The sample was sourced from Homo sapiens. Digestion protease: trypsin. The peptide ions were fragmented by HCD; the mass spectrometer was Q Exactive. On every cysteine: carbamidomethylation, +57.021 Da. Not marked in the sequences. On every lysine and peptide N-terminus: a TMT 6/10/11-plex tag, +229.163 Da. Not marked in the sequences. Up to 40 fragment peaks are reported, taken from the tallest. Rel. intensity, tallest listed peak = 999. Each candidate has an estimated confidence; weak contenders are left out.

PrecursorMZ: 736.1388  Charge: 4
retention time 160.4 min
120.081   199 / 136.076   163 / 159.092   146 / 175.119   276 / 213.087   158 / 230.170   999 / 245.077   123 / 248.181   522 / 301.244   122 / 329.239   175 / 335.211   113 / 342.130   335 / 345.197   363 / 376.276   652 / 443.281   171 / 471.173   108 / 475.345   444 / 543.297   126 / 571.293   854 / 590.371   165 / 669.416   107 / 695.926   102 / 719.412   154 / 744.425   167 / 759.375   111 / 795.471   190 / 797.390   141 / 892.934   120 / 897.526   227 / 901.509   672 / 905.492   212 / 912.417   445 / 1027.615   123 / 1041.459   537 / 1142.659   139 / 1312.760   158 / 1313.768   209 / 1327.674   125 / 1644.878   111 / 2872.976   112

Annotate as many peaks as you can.
159.092 [imm(W)] | 213.087 [int. PD] | 230.170 [cleaved tag] | 245.077 [int. ED] | 342.130 [int. PED] | 345.197 [b1] | 376.276 [y1] | 471.173 [int. EPED] | 475.345 [y2] | 543.297 [a3] | 571.293 [b3] | 590.371 [y3] | 669.416 [int. PDVK] | 719.412 [y4] | 795.471 [y9²⁺] | 797.390 [b5] | 897.526 [int. PDVKLD] | 901.509 [y11²⁺] | 905.492 [y5] | 912.417 [b6] | 1041.459 [b7]

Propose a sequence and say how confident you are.
DPEPEDEVPDVKLDWEDVK
Est. probability: 99%

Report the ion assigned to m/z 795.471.
What appears at m/z 795.471 is y9²⁺, namely the last 9 residues (VKLDWEDVK), charge 2+.